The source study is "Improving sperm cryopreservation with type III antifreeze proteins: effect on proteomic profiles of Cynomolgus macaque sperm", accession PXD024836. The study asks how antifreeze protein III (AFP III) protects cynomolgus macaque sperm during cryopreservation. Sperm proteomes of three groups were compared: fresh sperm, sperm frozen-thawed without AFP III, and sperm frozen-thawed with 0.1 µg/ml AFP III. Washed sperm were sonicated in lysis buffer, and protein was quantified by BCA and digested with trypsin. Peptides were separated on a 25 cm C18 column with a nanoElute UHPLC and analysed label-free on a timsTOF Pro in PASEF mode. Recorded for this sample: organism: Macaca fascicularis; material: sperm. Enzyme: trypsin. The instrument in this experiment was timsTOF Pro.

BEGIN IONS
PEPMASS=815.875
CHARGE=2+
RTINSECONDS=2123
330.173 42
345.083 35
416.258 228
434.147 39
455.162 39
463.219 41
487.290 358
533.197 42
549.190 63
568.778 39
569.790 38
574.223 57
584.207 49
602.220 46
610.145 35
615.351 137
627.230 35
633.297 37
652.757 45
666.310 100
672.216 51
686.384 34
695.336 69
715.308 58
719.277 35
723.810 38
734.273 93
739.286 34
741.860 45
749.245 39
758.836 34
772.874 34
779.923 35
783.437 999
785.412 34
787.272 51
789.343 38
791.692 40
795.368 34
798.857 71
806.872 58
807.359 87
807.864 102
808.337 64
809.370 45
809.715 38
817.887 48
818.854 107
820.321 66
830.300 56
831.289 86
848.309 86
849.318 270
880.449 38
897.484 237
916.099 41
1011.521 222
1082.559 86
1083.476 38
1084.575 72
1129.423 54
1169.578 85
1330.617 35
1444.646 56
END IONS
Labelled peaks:
* 416.258 = y3 +QLR
* 487.290 = y4 +A
* 615.351 = y5 +Q
* 686.384 = y6 +A
* 783.437 = y7 +P
* 897.484 = y8 +N
* 1011.521 = y9 +N
* 1082.559 = y10 +A
* 1169.578 = y11 +S
* 1444.646 = y13 +DC(cam)
* 549.190 = b5
* 734.273 = b7 +AN
* 848.309 = b8 +N
* 880.449 = y8-NH3
* 602.220 = b6-H2O
* 830.300 = b8-H2O
* 831.289 = b8-NH3
* 820.321 = a8
* 806.872 = parent-H2O++
* 807.359 = parent-NH3++
* 807.864 = parent-NH3++ M+1
Putative IDs:
1) SVDC(cam)SANNPAQAQLR (prob. 99%)
Mods: carbamidomethylation on C4 | Molecular formula: C64H107N23O25S | Calculated monoisotopic mass: 1629.7529 Da | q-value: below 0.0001 | Measured neutral mass: 1629.735 Da | Termini: one end was not made by the enzyme | Residues the ladder does not order: S1-V2, D3-C4, Q13-R15